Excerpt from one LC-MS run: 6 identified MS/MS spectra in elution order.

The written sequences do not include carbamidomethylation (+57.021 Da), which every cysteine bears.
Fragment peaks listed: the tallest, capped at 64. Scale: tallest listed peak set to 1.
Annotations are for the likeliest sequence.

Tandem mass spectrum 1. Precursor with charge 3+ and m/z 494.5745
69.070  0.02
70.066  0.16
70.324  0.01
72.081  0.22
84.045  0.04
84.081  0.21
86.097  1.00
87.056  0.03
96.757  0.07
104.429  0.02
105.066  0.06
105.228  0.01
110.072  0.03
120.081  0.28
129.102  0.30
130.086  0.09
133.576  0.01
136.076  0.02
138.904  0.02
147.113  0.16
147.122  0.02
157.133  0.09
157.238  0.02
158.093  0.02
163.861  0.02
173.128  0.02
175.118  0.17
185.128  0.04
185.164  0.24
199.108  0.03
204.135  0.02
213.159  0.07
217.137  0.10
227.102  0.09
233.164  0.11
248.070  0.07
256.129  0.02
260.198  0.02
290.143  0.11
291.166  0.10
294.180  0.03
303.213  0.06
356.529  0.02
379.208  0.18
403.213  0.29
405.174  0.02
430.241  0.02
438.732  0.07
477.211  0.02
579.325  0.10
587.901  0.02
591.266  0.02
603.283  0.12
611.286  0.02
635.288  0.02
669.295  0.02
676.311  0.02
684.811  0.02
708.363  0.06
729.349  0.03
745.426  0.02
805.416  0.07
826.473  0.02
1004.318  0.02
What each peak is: y1 147.113; y2 204.135; y3 291.166; y11(2+) 635.288; y12(2+) 684.811; b2 213.159; y1-18 129.102; y1-17 130.086; y11-64(2+) 603.283; y12-17(2+) 676.311; a2 185.164; int. VM(ox)R 403.213; immonium V 72.081; immonium K-17 84.081; immonium L/I 86.097
Top candidate: IVSCVVM(ox)RDDSGK
Est. probability: 90%
Modified residues: oxidation on M7 | Formula: C59H104N18O22S2 | Protein match: Polyadenylate-binding protein (TRIADDRAFT_27786, B3S125) | Protein positions: 226-238

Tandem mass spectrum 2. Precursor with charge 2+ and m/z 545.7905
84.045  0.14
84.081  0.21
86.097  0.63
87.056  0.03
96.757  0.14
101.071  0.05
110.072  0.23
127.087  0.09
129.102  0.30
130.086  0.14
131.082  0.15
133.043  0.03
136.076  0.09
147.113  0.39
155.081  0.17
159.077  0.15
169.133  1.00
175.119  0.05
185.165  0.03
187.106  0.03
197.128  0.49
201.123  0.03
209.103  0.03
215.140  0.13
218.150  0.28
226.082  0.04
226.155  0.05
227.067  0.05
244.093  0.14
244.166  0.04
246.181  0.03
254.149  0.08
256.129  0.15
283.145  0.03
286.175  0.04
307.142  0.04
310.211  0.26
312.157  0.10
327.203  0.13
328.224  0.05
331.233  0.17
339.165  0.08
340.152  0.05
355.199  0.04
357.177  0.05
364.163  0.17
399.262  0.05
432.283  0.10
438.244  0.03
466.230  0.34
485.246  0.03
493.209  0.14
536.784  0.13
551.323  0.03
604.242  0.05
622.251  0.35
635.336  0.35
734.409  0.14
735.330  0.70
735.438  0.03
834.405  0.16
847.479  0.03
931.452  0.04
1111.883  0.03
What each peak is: y1 147.113; y2 246.181; y6 635.336; y7 734.409; b2 244.093; b3 357.177; y1-18 129.102; y1-17 130.086; b2-18 226.082; b2-17 227.067; b3-18 339.165; b3-17 340.152; a1 101.071; prec-18(2+) 536.784; immonium Q-17 84.045; immonium K-17 84.081; immonium L/I 86.097
Top candidate: QDIVSSSQVK
Est. probability: 99%
Modified residues: none | Formula: C45H79N13O18 | Protein match: PUA domain-containing protein (TRIADDRAFT_25864, B3RWP3) | Protein positions: 9-18
Likely co-fragmented peptide: TGPVLEEGCK [z=2] - b2 159.077; b3 256.129; y2 307.142; b4 355.199; y3 364.163; y4 493.209; y5 622.251; y6 735.330; y7 834.405; y8 931.452

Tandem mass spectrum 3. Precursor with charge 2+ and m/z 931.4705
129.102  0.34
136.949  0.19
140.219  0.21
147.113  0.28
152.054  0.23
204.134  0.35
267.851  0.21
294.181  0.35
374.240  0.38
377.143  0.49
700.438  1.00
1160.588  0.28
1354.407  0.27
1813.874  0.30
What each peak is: y1 147.113; y2 294.181; y6 700.438; b3 377.143; y1-18 129.102
Top candidate: FDNVQVNTDEPPLVFK
Est. probability: 90%
Modified residues: none | Formula: C85H128N20O27 | Protein match: Ubiquitin carboxyl-terminal hydrolase (TRIADDRAFT_50530, B3S1G1) | Protein positions: 15-30

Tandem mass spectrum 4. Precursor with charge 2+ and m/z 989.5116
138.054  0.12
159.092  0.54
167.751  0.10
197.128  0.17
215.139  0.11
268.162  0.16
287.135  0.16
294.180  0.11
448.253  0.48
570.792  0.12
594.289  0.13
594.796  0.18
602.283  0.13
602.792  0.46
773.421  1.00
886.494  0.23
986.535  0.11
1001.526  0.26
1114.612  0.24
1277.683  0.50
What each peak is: y2 294.180; y4 448.253; y7 773.421; y8 886.494; y9 1001.526; y10 1114.612; y11 1277.683; b2 215.139; b2-18 197.128; b3-18 268.162; int. ASQ 287.135
Top candidate: LTASQAEYLDIPVEGPFK
Est. probability: 90%
Modified residues: none | Formula: C91H140N20O29 | Protein match: Adenosylhomocysteinase (TRIADDRAFT_63278, B3RVD8) | Protein positions: 410-427

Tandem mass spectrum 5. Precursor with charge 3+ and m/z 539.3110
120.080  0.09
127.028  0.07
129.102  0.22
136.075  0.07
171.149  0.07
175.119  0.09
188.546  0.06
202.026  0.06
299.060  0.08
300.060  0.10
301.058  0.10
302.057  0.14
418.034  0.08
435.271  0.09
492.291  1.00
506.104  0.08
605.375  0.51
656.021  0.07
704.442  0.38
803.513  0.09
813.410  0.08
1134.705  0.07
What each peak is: y1 175.119; y3 435.271; y4 492.291; y5 605.375; y6 704.442; y7 803.513; b7 813.410; immonium F 120.080
Top candidate: LKNENDVVVLGLFR
Est. probability: 90%
Modified residues: none | Formula: C73H122N20O21 | Protein match: Protein disulfide-isomerase (TRIADDRAFT_52862, B3RMN2) | Protein positions: 130-143

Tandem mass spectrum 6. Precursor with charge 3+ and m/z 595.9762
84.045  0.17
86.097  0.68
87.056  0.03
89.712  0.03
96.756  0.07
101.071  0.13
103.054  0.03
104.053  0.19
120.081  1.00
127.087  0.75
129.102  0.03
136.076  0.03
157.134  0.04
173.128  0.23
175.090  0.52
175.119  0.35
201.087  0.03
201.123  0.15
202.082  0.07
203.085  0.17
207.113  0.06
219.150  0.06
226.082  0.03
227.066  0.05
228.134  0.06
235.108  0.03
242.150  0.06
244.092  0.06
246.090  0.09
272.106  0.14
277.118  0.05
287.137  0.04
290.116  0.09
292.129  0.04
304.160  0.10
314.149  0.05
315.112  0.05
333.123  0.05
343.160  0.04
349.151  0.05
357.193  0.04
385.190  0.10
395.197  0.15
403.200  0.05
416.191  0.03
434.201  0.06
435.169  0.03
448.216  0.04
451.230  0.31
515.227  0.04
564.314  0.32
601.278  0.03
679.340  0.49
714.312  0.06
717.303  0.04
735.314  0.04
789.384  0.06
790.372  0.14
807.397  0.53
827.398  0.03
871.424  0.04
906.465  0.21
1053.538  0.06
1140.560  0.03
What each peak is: y1 175.119; y4 448.216; y6 714.312; y7 827.398; b3 242.150; y6-17(2+) 349.151; a2 101.071; immonium E-18 84.045; immonium L/I 86.097; immonium Y 136.076
Top candidate: GALAEIYQLLHESADR
Est. probability: 90%
Modified residues: none | Formula: C78H124N22O26 | Protein match: THUMP domain-containing protein (TRIADDRAFT_52935, B3RMU9) | Protein positions: 52-67
Likely co-fragmented peptide: AMSIMNSFVQDIFER [z=3] - b2 203.085; b3 290.116; y2 304.160; b4 403.200; y3 451.230; y4 564.314; y5 679.340; b7 735.314; y6 807.397; y7 906.465; y8 1053.538; y9 1140.560

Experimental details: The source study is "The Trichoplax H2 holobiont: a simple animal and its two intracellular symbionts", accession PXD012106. Species sampled: Trichoplax sp. H2. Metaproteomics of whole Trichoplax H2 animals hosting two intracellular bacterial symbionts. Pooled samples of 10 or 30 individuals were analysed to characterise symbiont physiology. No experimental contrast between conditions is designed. Proteolysis was carried out with trypsin. Fragmentation by HCD; spectra measured on Q Exactive.